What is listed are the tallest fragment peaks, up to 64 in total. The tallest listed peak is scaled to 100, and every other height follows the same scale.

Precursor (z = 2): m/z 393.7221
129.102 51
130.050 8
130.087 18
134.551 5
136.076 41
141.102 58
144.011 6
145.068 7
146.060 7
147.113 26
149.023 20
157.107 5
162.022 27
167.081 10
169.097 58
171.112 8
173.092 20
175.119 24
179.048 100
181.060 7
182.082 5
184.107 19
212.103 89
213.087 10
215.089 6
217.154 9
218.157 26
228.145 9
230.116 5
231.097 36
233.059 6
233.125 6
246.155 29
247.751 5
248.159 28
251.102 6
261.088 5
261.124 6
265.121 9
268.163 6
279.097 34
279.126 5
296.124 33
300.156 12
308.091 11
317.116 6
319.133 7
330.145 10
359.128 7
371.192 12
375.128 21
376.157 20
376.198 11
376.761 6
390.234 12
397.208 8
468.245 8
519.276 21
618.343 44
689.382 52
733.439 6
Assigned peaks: 147.113 is y(1); 248.159 is y(2); 390.234 is y(4); 519.276 is y(5); 618.343 is y(6); 689.382 is y(7); 169.097 is b(2); 268.163 is b(3); 397.208 is b(4); 468.245 is b(5); 129.102 is y(1)-H2O; 130.087 is y(1)-NH3; 141.102 is a(2); 300.156 is int(AVE); 371.192 is int(AVEA)
Interpretation: PAVEAATK
Probability correct: 99%
Could also be: none close
Error: +1.7 ppm | Cleavages seen: 7 of 7 | Protein: Spectrin beta chain, non-erythrocytic 1 (SPTBN1, Q01082) | Measured neutral mass: 785.430 Da | Termini: one end was not made by the enzyme

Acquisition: The sample was obtained from Homo sapiens. The peptides result from digestion with trypsin. Spectra were acquired by HCD fragmentation; the instrument was Q Exactive.